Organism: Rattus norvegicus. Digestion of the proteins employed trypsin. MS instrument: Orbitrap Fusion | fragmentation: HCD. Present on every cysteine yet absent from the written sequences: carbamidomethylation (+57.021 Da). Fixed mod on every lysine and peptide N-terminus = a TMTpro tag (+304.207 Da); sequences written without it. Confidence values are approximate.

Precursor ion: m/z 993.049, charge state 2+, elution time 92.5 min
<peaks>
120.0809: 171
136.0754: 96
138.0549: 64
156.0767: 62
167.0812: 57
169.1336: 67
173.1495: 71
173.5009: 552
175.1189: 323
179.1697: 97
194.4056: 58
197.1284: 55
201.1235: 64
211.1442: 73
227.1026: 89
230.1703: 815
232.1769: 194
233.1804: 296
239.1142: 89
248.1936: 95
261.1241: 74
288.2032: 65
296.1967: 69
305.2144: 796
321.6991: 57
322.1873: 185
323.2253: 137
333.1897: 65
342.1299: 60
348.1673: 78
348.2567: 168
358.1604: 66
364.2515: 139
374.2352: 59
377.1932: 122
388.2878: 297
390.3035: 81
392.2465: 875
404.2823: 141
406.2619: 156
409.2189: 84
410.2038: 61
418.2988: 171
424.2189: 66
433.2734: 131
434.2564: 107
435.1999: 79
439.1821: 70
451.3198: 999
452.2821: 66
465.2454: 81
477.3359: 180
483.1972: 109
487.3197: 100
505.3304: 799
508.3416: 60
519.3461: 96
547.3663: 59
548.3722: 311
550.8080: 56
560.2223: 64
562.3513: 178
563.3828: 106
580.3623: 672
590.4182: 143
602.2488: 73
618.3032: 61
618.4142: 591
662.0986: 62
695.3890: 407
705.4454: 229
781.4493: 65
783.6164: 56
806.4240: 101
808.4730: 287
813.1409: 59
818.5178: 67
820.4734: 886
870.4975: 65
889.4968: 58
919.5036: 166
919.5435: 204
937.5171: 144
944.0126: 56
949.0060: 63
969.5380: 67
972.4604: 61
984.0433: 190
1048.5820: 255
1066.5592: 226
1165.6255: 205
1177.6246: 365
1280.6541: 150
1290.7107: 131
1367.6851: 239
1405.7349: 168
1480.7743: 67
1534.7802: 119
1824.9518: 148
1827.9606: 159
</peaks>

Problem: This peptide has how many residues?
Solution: 12 amino acid residues.

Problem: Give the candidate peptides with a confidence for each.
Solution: SLLSDVEELDEK
Match probability: 0.99

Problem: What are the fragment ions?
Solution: y1 at 451.3198, y2 at 580.3623, y3 at 695.3890, y4 at 808.4730, y5 at 937.5171, y6 at 1066.5592, y7 at 1165.6255, y8 at 1280.6541, y9 at 1367.6851, y10 at 1480.7743, b1 at 392.2465, b2 at 505.3304, b3 at 618.4142, b4 at 705.4454, b5 at 820.4734, b6 at 919.5435, b7 at 1048.5820, b8 at 1177.6246, b9 at 1290.7107, b10 at 1405.7349, b11 at 1534.7802, y2-18 at 562.3513, y5-18 at 919.5036, b2-18 at 487.3197, a1 at 364.2515, a2 at 477.3359, a3 at 590.4182, prec-18^2 at 984.0433, internal LS at 201.1235, internal VEE at 358.1604, cleaved tag at 305.2144

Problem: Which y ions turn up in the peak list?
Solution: y1, y2, y3, y4, y5, y6, y7, y8, y9 and y10.

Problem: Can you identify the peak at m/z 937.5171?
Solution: The signal at m/z 937.5171 corresponds to y5, namely the last 5 residues (ELDEK), charge 1+.

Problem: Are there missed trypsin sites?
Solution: There are none.